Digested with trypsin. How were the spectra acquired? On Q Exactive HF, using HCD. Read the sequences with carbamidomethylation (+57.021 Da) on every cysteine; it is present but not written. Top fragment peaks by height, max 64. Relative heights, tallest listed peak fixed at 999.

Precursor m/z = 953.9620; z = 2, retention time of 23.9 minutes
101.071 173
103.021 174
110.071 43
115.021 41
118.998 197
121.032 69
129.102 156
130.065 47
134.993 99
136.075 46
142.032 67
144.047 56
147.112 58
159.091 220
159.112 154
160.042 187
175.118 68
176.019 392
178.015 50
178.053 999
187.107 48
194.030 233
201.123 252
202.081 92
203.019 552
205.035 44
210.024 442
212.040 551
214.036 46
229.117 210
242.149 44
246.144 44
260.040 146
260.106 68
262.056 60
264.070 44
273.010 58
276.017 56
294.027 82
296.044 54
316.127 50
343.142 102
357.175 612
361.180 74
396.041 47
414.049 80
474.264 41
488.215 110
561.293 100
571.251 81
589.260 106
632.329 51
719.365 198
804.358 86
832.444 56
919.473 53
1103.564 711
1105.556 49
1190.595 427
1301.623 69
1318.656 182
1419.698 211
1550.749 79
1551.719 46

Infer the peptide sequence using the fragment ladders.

The 2+ precursor ion, m/z 953.9620, has neutral mass 1905.909 Da.

The y ladder begins at 19.018 (water plus a proton) and is read from the C-terminus:
y1 175.118: +156.100 = R
y? 361.180: +186.062 = a gap (could be W, or A + D, or E + G, in either order)
y? 474.264: +113.084 = L/I
y? 561.293: +87.029 = S
y? 632.329: +71.036 = A
y? 719.365: +87.036 = S
y? 832.444: +113.079 = L/I
y? 919.473: +87.029 = S
y? 1103.564: +184.091 = a gap (could be P + S, in either order)
y? 1190.595: +87.031 = S
y? 1318.656: +128.061 = Q
y? 1419.698: +101.042 = T
y? 1550.749: +131.051 = M
End of the y ladder to MH+: 356.17 = residues not identified by this step

b ions: N-terminus first, starting mass one proton (1.007):
b2 229.117: +228.110 = a gap (could be D + L/I, or E + V, or M + P, in either order)
b3 357.175: +128.058 = Q
b4 488.215: +131.040 = M
b5 589.260: +101.045 = T
b7 804.358: +215.098 = a gap (could be N + T, or Q + S, in either order)

Reading, N- to C-terminus: {228.110}QMTQS{184.091}SLSASL{186.062}R (unresolved stretches are given as masses). Any L could be I.

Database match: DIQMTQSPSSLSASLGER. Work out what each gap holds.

The gap of 228.110 is DI, calculated 228.111.
The gap of 184.091 is PS, calculated 184.085.
The gap of 186.062 is GE, calculated 186.064.
The peptide's calculated mass is 1905.910 Da.

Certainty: high, 99%
Peak labels:
m/z 101.071: Q immonium
m/z 175.118: y1
m/z 201.123: a2
m/z 229.117: b2
m/z 357.175: b3
m/z 361.180: y3
m/z 474.264: y4
m/z 488.215: b4
m/z 561.293: y5
m/z 571.251: b5-H2O
m/z 589.260: b5
m/z 632.329: y6
m/z 719.365: y7
m/z 804.358: b7
m/z 832.444: y8
m/z 919.473: y9
m/z 1103.564: y11
m/z 1190.595: y12
m/z 1301.623: y13-NH3
m/z 1318.656: y13
m/z 1419.698: y14
m/z 1550.749: y15